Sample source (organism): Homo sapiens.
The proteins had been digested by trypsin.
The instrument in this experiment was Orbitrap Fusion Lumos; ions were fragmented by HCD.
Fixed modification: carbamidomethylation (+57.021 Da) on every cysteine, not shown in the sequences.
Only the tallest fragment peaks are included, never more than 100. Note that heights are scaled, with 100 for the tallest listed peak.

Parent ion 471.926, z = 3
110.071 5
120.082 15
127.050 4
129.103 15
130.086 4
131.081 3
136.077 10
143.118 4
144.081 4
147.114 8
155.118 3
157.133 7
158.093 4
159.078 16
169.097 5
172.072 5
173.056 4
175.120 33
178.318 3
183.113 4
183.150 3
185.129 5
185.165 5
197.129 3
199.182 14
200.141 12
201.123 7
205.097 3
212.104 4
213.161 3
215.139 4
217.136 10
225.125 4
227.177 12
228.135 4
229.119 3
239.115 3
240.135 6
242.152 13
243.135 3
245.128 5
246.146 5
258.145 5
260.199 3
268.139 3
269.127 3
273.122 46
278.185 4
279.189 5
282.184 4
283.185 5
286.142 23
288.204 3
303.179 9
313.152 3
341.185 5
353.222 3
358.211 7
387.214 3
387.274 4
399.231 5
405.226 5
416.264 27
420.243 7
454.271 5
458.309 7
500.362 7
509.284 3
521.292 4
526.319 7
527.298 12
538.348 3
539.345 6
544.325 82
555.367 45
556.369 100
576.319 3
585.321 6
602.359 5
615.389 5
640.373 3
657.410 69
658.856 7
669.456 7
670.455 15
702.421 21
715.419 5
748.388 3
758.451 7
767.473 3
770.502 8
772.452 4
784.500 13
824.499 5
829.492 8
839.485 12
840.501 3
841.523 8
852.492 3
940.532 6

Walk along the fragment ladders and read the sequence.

The neutral mass calculated from the precursor m/z 471.926 and charge 3+ is 1412.756 Da.

y series, read from the C-terminus, beginning at water plus a proton (19.018):
y1 175.120: +156.102 = R
y2 288.204: +113.084 = L/I
y3 387.274: +99.070 = V
y4 500.362: +113.088 = L/I
y5 615.389: +115.027 = D
y6 702.421: +87.032 = S
y7 839.485: +137.064 = H
y8 940.532: +101.047 = T
Remainder from the last y ion to MH+: 473.23 = a gap, not read here

Putting the steps together: (473.23 Da)THSDLVLR. This is not a full sequence. Any L could be I.

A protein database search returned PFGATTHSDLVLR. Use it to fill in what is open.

- PFGAT: calculated 473.227, observed 473.23
Whole peptide: calculated 1412.741 Da, measured 1412.756.

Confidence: 0.99
Ions assigned: 110.07 [imm H], 120.08 [imm F], 158.09 [y1-NH3], 175.12 [y1], 217.14 [a2], 245.13 [b2], 288.20 [y2], 387.27 [y3], 420.24 [y7++], 500.36 [y4], 521.29 [y9++], 576.32 [y11-H2O++], 585.32 [y11++], 615.39 [y5], 658.86 [y12++], 702.42 [y6], 839.49 [y7], 940.53 [y8]